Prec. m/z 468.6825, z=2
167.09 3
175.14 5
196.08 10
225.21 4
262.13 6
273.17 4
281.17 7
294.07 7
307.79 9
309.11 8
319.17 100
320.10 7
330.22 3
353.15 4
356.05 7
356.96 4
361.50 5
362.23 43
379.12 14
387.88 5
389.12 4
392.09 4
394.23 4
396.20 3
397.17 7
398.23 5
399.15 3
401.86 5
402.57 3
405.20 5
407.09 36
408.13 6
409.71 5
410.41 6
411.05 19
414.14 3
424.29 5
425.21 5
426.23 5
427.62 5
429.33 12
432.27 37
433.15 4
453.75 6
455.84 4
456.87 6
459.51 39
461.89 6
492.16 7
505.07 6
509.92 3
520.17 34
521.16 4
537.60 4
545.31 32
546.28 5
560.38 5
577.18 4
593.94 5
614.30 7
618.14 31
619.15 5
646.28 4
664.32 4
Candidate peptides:
1. S[Phospho]GS[Phospho]IIGSR - 99%
Modified residues: phosphorylation on S1 and phosphorylation on S3 | Calculated monoisotopic mass: 935.3515 Da | Precursor error: -1.1 ppm | Intensity explained: 58% | Protein match: Serine/arginine-rich splicing factor 7 (Srsf7, Q8BL97) | Position in protein: 210-217
Labelled peaks: 319.17 y3, 459.51 p-H2O 2+, 432.27 y4, 407.09 b4-H3PO4, 520.17 b5-H3PO4, 545.31 y5, 618.14 b5, 307.79 y6-H3PO4 2+, 614.30 y6-H3PO4, 294.07 b3-H3PO4, 262.13 y2, 505.07 b4, 408.13 b4-H3PO4 isotope, 546.28 y5 isotope, 175.14 y1, 619.15 b5 isotope, 392.09 b3, 433.15 y4 isotope, 664.32 b7-H3PO4, 577.18 b6-H3PO4, 521.16 b5-H3PO4 isotope

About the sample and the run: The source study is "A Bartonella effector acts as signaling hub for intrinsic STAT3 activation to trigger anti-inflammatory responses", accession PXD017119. Species: Mus musculus. Recorded for this sample: strain: JAWS II; extract: TiO2 phosphopeptide enrichment. Instrument for these spectra: LTQ Orbitrap Elite. Expect fragment mass errors of up to 0.5 m/z.